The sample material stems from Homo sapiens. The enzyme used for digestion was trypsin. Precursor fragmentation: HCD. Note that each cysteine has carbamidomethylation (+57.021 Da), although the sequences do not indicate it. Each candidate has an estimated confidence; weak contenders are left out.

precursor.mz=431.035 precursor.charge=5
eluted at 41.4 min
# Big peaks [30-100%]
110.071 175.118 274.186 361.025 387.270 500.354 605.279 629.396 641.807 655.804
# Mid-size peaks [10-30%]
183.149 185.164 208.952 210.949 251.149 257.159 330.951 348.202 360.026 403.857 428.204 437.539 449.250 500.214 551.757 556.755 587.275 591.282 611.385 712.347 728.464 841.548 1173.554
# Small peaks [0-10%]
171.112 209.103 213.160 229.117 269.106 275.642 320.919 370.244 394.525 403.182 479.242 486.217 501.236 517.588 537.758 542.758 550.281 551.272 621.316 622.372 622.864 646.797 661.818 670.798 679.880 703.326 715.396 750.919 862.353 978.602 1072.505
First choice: TPLHMAAADGHAHIVELLVR (firm)
Modifications: none | Calculated monoisotopic mass: 2150.1419 Da | Share of listed intensity explained: 70% | Source protein: GA-binding protein subunit beta-2 (GABPB2, Q8TAK5) | Protein positions: 73-92 | Protein's organism: Homo sapiens | Residues the ladder does not order: T1-H4, M5-A6, D9-H11
Peak annotations:
imm. H: 110.07
a2: 171.11
y1: 175.12
internal IV-CO: 185.16
internal HA: 209.10
internal IV: 213.16
internal VE: 229.12
internal LH: 251.15
y2-NH3: 257.16
internal HM: 269.11
y2: 274.19
internal PLH: 348.20
y3-NH3: 370.24
y3: 387.27
internal GHAH: 403.18
b13^3+: 437.54
b4: 449.25
internal PLHM: 479.24
y4: 500.35
internal PLHMA: 550.28
b16^3+: 551.27
b11^2+: 551.76
b12^2+: 587.28
y5-H2O: 611.39
internal PLHMAA: 621.32
y5: 629.40
b13-H2O^2+: 646.80
b13^2+: 655.80
y12^2+: 679.88
b14^2+: 712.35
y13^2+: 715.40
y6: 728.46
y14^2+: 750.92
y7: 841.55
y8: 978.60
b12: 1173.55